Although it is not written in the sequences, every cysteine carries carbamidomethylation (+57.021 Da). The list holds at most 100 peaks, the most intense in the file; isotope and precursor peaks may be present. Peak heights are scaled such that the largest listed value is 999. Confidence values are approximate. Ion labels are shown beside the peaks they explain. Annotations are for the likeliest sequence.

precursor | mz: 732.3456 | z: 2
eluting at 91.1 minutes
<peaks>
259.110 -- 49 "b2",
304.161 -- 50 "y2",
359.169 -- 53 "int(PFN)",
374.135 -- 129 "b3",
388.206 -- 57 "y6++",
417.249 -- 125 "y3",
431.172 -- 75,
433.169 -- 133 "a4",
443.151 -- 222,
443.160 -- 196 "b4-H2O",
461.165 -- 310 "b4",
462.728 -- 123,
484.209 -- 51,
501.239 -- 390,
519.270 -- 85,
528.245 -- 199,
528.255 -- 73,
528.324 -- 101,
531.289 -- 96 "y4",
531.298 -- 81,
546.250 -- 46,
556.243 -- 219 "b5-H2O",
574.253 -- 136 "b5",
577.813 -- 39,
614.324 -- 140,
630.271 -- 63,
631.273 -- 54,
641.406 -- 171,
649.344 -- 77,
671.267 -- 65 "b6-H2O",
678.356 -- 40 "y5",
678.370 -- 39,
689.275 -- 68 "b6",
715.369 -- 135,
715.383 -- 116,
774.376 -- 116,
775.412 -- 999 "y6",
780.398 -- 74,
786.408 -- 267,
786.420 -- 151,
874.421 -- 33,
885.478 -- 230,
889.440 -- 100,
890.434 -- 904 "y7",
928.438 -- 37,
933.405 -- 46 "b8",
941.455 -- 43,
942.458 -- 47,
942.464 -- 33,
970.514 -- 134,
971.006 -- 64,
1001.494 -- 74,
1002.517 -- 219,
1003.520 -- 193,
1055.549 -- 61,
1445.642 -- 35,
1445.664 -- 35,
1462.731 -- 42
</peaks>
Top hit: [Gln->pyro-Glu]-QFDSIDPFNIER, 0.99
PTMs: cyclisation to pyroglutamate on the N-terminus; Elemental formula: C66H94N16O22; Bonds covered: 9 of 11; Measured neutral mass: 1462.677 Da; Residues whose order the peaks leave open: Q1-F2, E11-R12

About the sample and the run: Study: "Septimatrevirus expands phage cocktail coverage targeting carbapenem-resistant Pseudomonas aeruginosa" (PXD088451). Protein digestion was performed with trypsin. Data were collected on timsTOF HT.